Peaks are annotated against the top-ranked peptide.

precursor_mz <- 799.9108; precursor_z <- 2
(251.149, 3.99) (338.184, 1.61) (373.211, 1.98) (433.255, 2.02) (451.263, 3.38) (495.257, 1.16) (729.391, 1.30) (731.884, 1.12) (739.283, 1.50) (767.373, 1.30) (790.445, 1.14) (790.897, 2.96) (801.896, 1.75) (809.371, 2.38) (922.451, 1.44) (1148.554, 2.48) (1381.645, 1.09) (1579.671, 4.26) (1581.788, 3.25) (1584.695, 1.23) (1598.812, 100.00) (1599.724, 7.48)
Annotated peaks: 251.149 b2+ | 338.184 b3+ | 433.255 b4-H2O+ | 451.263 b4+ | 495.257 y4+ | 790.445 b7+ | 790.897 prec-H2O++ | 809.371 y7+ | 922.451 y8+ | 1148.554 y10+ | 1598.812 prec+
Sequences that fit:
- HLSLPELGEQGQYK 0.90
Chemical formula: C71H111N19O23
Explained intensity: 82%
Bond coverage: 6 of 13
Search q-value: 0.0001
From protein: UBA/THIF-type NAD/FAD binding protein (Amuc_0522, B2UNZ0)
Position in protein: 14-27
Taxon: Akkermansia muciniphila
Observed mass: 1597.807 Da
Order not fixed by the main ion series: H1-L2, P5-E6, G8-Q10, G11-K14

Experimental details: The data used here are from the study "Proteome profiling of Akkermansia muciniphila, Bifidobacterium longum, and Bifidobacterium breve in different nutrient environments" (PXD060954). The material is from Akkermansia muciniphila ATCC BAA-835. Sample details: strain: ATCC BAA-835; treatment: monoculture; medium: BHI base medium; material: cell pellet; time: 24 h. The proteins were cleaved with trypsin. Instrument for these spectra: timsTOF Pro.